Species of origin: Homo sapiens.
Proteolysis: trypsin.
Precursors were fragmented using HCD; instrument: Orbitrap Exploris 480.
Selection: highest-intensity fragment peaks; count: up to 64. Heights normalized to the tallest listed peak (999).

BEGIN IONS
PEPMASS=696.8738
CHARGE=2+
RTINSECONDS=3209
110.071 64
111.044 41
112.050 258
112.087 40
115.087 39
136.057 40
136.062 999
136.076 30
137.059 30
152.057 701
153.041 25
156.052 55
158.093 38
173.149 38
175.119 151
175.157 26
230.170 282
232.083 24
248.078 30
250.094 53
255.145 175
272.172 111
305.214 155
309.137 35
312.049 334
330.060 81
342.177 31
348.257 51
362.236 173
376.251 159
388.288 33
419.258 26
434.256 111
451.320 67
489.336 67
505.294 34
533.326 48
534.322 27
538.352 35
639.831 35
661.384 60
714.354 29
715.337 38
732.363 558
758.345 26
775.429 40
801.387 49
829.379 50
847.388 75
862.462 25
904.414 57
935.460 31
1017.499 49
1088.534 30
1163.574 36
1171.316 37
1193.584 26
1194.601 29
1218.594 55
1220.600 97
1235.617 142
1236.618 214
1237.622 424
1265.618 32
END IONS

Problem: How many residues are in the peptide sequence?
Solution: 11 amino acid residues.

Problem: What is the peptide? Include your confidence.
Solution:
1. [TMTpro]-AIGN[Deamidated]NSATSPR 0.99

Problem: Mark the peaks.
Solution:
ion	m/z
y7	732.363
y2-17	255.145
b1	376.251
whole tag	305.214
y1	175.119
y2	272.172
y8	847.388
b2	489.336
b4	661.384
y9	904.414
a1	348.257
y8-18	829.379
y10	1017.499
R-17 immonium	112.087
b5	775.429
y1-17	158.093
y7-17	715.337
y3-17	342.177
y7-18	714.354
b6	862.462

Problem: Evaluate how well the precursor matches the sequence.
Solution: m/z (calc) = 696.8737; error = +0.1 ppm.

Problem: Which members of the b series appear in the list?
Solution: b1, b2, b4, b5 and b6.

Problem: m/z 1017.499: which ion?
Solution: The annotation at m/z 1017.499 is y10, which stands for the last 10 residues (IGNNSATSPR), charge 1+.